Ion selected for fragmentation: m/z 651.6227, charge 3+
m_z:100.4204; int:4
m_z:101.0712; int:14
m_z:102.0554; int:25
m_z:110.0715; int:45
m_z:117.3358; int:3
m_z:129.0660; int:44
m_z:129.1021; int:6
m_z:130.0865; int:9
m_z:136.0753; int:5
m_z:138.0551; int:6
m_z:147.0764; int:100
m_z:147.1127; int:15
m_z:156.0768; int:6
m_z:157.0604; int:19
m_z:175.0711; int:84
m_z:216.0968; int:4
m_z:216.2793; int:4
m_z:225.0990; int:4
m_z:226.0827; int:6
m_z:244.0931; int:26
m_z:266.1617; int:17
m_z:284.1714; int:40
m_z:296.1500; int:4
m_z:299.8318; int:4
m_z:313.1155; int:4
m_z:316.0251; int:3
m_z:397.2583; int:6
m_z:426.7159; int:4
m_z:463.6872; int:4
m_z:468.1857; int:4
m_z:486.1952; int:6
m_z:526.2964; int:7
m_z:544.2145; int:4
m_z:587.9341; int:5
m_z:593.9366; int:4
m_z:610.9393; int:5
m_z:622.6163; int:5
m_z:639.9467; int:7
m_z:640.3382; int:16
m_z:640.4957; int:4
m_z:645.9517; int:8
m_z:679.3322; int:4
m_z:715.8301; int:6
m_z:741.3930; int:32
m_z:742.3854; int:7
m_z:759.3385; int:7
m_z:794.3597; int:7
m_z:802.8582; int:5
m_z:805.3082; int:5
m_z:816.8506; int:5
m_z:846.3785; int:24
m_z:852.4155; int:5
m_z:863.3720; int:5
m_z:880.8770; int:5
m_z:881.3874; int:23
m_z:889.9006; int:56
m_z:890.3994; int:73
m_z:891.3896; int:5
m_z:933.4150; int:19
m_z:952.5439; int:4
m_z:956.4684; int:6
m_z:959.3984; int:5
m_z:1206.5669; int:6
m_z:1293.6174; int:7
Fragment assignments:
ion	m/z
y1 +K	147.1127
y2 +H	284.1714
y3 +I	397.2583
y4 +E	526.2964
y5 +N	640.3382
y6 +T	741.3930
y8 +SQ	956.4684
y10 +YS	1206.5669
y11 +S	1293.6174
y12^2 +H	715.8301
y13^2 +S	759.3385
y14^2 +S	802.8582
y15^2 +S	846.3785
y16^2 +S	889.9006
y17^2 +S	933.4150
y17^3	622.6163
b2 +SS	175.0711
y1-H2O	129.1021
y1-NH3	130.0865
y2-H2O	266.1617
y7-NH3	852.4155
y7-NH3^2	426.7159
y14-NH3^2	794.3597
y16-NH3^2	881.3874
b2-H2O	157.0604
b3-H2O	244.0931
a2	147.0764
p-NH3^3	645.9517
internal-SQ	216.0968
internal-SH	225.0990
imm(Q)	101.0712
imm(E)	102.0554
imm(H)	110.0715
imm(Y)	136.0753
y16^2 isotope	890.3994
Peptide call: SSSSSSHSYSSQTNEIHK
Confidence: almost certain
Elemental formula: C78H121N25O34
Monoisotopic mass: 1951.8508 Da
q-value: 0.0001
Residues the ladder does not order: Y9-S10, S11-Q12

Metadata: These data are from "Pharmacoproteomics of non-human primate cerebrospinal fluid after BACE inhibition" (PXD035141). The sample was prepared from Macaca mulatta. Pharmacoproteomics of rhesus macaque cerebrospinal fluid after a single oral dose of the BACE inhibitor MBI-4 or vehicle, to find in vivo BACE1 substrates. CSF was sampled before dosing and at 12 and 24 h after dosing, with three animals per dose level. Sample conditions: material: cerebrospinal fluid. Proteins were cut into peptides with trypsin. Measured on Q Exactive (HCD).